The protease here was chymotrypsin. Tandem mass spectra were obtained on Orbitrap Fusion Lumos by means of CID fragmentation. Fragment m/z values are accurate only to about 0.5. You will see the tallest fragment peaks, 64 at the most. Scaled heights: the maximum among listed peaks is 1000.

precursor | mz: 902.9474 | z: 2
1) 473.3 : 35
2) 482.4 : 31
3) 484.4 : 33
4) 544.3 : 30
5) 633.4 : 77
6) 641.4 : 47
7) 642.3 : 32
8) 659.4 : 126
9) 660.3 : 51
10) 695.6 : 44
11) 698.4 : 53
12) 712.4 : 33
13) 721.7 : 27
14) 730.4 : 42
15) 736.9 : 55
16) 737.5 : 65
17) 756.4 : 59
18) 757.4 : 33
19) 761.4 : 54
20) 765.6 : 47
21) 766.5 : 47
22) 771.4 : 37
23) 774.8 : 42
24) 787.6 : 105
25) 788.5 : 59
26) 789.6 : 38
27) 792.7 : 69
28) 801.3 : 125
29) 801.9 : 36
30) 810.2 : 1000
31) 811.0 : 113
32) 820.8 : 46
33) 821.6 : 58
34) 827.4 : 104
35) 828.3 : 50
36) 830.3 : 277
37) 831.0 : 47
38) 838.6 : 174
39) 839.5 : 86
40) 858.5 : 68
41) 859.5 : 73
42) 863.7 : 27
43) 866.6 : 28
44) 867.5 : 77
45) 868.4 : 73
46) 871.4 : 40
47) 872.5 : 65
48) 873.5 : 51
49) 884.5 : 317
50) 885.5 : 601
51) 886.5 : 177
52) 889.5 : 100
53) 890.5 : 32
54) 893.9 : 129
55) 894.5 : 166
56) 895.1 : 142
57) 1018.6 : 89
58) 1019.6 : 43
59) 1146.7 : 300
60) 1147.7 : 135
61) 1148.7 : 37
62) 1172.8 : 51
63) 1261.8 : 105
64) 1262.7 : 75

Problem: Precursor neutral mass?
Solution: In daltons, 1803.880, from (m/z − 1.00728) × 2.

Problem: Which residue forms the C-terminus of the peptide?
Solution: Residue: glutamine (Q).

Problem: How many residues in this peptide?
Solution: Peptide length = 15 residues.

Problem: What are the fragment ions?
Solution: 633.4 -> y5, 761.4 -> y6 +K, 889.5 -> y7 +Q, 1018.6 -> y8 +E, 1146.7 -> y9 +K, 1261.8 -> y10 +D, 810.2 -> y13++ +TQK, 867.5 -> y14++ +D, 544.3 -> b5, 659.4 -> b6 +D, 1172.8 -> b10, 830.3 -> b14++, 872.5 -> y7-NH3, 641.4 -> b6-H2O, 893.9 -> p-H2O++, 660.3 -> b6 isotope, 890.5 -> y7 isotope, 1019.6 -> y8 isotope, 1147.7 -> y9 isotope, 1262.7 -> y10 isotope

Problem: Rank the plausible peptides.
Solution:
- ADTQKDKEQKRMAQQ | confident

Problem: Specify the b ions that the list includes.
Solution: b5, b6, b10 and b14.

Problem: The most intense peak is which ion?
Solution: mz=810.2; ion=y13++; description=the last 13 residues (TQKDKEQKRMAQQ), charge 2+